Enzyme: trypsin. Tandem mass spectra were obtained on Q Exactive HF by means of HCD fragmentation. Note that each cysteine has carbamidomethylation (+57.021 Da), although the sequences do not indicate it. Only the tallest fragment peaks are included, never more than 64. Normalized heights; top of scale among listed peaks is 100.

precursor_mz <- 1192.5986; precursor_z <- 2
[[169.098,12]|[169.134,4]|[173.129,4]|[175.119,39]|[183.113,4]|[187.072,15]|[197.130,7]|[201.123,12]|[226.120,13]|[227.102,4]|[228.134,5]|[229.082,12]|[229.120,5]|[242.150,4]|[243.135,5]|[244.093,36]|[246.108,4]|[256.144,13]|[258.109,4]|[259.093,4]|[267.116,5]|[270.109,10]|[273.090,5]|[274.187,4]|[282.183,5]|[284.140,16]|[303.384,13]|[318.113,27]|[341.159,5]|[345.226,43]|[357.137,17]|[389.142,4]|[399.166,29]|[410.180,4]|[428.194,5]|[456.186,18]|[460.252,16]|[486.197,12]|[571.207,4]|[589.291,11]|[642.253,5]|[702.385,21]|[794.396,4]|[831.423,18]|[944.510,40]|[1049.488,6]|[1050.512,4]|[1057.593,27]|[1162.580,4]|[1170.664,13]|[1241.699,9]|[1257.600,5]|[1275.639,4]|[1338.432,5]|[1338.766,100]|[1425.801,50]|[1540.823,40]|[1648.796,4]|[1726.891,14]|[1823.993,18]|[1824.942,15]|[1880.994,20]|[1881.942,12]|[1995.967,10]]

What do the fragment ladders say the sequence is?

For the precursor at m/z 1192.5986 in charge state 2+, the neutral mass is 2383.183 Da.

We read the y series from the C-terminus, starting from water plus a proton (19.018):
y1 175.119: +156.101 = R
y2 274.187: +99.068 = V
y3 345.226: +71.039 = A
y4 460.252: +115.026 = D
y5 589.291: +129.039 = E
y6 702.385: +113.094 = L/I
y7 831.423: +129.038 = E
y8 944.510: +113.087 = L/I
y9 1057.593: +113.083 = L/I
y10 1170.664: +113.071 = L/I
y11 1241.699: +71.035 = A
y12 1338.766: +97.067 = P
y13 1425.801: +87.035 = S
y14 1540.823: +115.022 = D
y15 1726.891: +186.068 = W
The gap from the last y ion to the whole peptide (MH+) is 657.30, which corresponds to an unassigned stretch

Start at 1.007 (a proton) and follow the b series from the N-terminus:
b? 187.072: +186.065 = a gap, perhaps W, or A + D, or E + G
b? 318.113: +131.041 = M
b? 389.142: +71.029 = A

Across the two ladders, b 389.142 to the complement of y 1726.891: 269.16 = an unassigned stretch

From these steps alone: [gap 186.065]MA[gap 269.16]WDSPALLLELEDAVR. Any L could be I.

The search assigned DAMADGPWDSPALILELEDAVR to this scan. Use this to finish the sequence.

The gap of 186.065 is DA, calculated 186.064.
The gap of 269.16 is DGP, calculated 269.101.
Whole peptide: calculated 2383.137 Da, measured 2383.183.

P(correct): 0.99
Assigned peaks: 169.098 -> PA internal, 175.119 -> y1, 187.072 -> b2, 243.135 -> LE internal, 244.093 -> ADG internal, 256.144 -> PW-CO internal, 270.109 -> DGP internal, 274.187 -> y2, 282.183 -> PAL internal, 284.140 -> PW internal, 318.113 -> b3, 341.159 -> GPW internal, 345.226 -> y3, 389.142 -> b4, 399.166 -> PWD internal, 456.186 -> DGPW internal, 460.252 -> y4, 486.197 -> PWDS internal, 589.291 -> y5, 702.385 -> y6, 831.423 -> y7, 944.510 -> y8, 1057.593 -> y9, 1170.664 -> y10, 1241.699 -> y11, 1338.766 -> y12, 1425.801 -> y13, 1540.823 -> y14, 1726.891 -> y15, 1880.994 -> y17, 1995.967 -> y18